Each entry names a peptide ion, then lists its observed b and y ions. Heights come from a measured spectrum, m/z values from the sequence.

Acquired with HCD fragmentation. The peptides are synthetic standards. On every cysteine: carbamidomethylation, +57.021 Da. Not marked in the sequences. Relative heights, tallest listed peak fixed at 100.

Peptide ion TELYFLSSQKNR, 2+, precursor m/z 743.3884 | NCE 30
175.119; I=8 y1
231.098; I=92 b2
289.162; I=10 y2
344.182; I=74 b3
416.735; I=5 y7++
417.257; I=8 y3
490.270; I=15 y8++
507.245; I=18 b4
545.315; I=8 y4
571.801; I=38 y9++
628.343; I=54 y10++
632.347; I=26 y5
654.313; I=10 b5
692.865; I=5 y11++
719.379; I=87 y6
767.397; I=3 b6
832.464; I=77 y7
979.532; I=100 y8
1142.595; I=59 y9
1255.679; I=21 y10

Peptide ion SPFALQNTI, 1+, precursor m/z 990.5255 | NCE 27
185.092; I=7 b2
332.160; I=27 b3
403.198; I=100 b4
475.251; I=23 y4
516.282; I=86 b5
588.335; I=11 y5
644.340; I=63 b6
758.383; I=27 b7
859.431; I=32 b8
903.493; I=8 y8

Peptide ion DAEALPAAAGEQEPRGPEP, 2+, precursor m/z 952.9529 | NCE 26
187.071; I=8 b2
316.114; I=26 b3
387.151; I=84 b4
399.187; I=2 y4
500.235; I=41 b5
597.288; I=3 b6
652.341; I=27 y6
668.325; I=3 b7
703.339; I=100 y14++
739.362; I=9 b8
759.881; I=15 y15++
781.384; I=7 y7
795.400; I=2 y16++
810.399; I=7 b9
867.421; I=2 b10
895.421; I=2 b18++
909.442; I=6 y8
1038.485; I=4 y9
1095.506; I=22 y10
1166.544; I=18 y11
1237.581; I=9 y12
1308.618; I=4 y13
1405.671; I=65 y14

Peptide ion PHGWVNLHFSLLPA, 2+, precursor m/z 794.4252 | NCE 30
187.108; I=100 y2
235.119; I=34 b2
292.140; I=3 b3
300.192; I=9 y3
471.241; I=12 b8++
478.220; I=3 b4
544.775; I=18 b9++
577.288; I=3 b5
588.291; I=32 b10++
644.833; I=29 b11++
677.369; I=2 y12++
691.331; I=2 b6
701.375; I=17 b12++
784.435; I=1 y7
804.415; I=7 b7
941.474; I=8 b8
1088.542; I=4 b9
1110.631; I=2 y10
1175.574; I=3 b10
1288.659; I=7 b11
1353.731; I=3 y12
1401.743; I=15 b12